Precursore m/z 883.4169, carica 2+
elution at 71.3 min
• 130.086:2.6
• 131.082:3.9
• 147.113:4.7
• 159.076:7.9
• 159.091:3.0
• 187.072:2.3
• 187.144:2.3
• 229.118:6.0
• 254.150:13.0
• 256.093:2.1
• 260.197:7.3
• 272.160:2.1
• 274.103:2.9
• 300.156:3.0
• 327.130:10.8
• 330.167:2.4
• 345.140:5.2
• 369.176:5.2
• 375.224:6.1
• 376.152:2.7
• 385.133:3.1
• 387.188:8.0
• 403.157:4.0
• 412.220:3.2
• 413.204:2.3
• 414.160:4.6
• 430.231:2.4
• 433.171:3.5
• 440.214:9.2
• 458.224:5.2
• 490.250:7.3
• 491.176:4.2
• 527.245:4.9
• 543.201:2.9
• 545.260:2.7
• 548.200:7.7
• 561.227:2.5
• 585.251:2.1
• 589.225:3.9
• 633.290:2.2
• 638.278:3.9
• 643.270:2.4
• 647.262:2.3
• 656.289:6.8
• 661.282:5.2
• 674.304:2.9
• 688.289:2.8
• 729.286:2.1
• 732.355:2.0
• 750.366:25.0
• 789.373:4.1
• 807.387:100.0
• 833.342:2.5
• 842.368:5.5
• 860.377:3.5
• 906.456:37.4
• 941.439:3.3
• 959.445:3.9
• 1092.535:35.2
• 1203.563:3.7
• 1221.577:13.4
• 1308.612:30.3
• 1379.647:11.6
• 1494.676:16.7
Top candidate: GTIDASEWVGPYDDLK
Chance of being right: 0.99
Not ruled out: none
Mass error: -0.8 ppm | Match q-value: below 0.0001
Marked peaks:
• 130.086:2.6 <y(1)-NH3>
• 131.082:3.9 <a(2)>
• 147.113:4.7 <y(1)>
• 159.076:7.9 <b(2)>
• 159.091:3.0 <imm(W)>
• 187.072:2.3 <int. DA>
• 187.144:2.3 <unknown>
• 229.118:6.0 <int. ID>
• 254.150:13.0 <b(3)-H2O>
• 256.093:2.1 <int. DAS-H2O>
• 260.197:7.3 <y(2)>
• 272.160:2.1 <b(3)>
• 274.103:2.9 <int. DAS>
• 300.156:3.0 <int. IDA>
• 327.130:10.8 <unknown>
• 330.167:2.4 <int. TID>
• 345.140:5.2 <unknown>
• 369.176:5.2 <b(4)-H2O>
• 375.224:6.1 <y(3)>
• 376.152:2.7 <int. PYD>
• 385.133:3.1 <unknown>
• 387.188:8.0 <b(4)>
• 403.157:4.0 <unknown>
• 412.220:3.2 <unknown>
• 413.204:2.3 <unknown>
• 414.160:4.6 <unknown>
• 430.231:2.4 <a(5)>
• 433.171:3.5 <int. GPYD>
• 440.214:9.2 <b(5)-H2O>
• 458.224:5.2 <b(5)>
• 490.250:7.3 <y(4)>
• 491.176:4.2 <int. PYDD>
• 527.245:4.9 <b(6)-H2O>
• 543.201:2.9 <unknown>
• 545.260:2.7 <b(6)>
• 548.200:7.7 <unknown>
• 561.227:2.5 <unknown>
• 585.251:2.1 <unknown>
• 589.225:3.9 <unknown>
• 633.290:2.2 <unknown>
• 638.278:3.9 <unknown>
• 643.270:2.4 <unknown>
• 647.262:2.3 <unknown>
• 656.289:6.8 <b(7)-H2O>
• 661.282:5.2 <unknown>
• 674.304:2.9 <b(7)>
• 688.289:2.8 <unknown>
• 729.286:2.1 <unknown>
• 732.355:2.0 <y(6)-H2O>
• 750.366:25.0 <y(6)>
• 789.373:4.1 <y(7)-H2O>
• 807.387:100.0 <y(7)>
• 833.342:2.5 <unknown>
• 842.368:5.5 <b(8)-H2O>
• 860.377:3.5 <b(8)>
• 906.456:37.4 <y(8)>
• 941.439:3.3 <b(9)-H2O>
• 959.445:3.9 <b(9)>
• 1092.535:35.2 <y(9)>
• 1203.563:3.7 <y(10)-H2O>
• 1221.577:13.4 <y(10)>
• 1308.612:30.3 <y(11)>
• 1379.647:11.6 <y(12)>
• 1494.676:16.7 <y(13)>

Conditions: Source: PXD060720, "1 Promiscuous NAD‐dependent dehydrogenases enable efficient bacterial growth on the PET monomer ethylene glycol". Species of origin: Paracoccus denitrificans SD1. Recorded for this sample: material: cells. Digestion of the proteins employed trypsin. The instrument in this experiment was Orbitrap Exploris 480; ions were fragmented by HCD.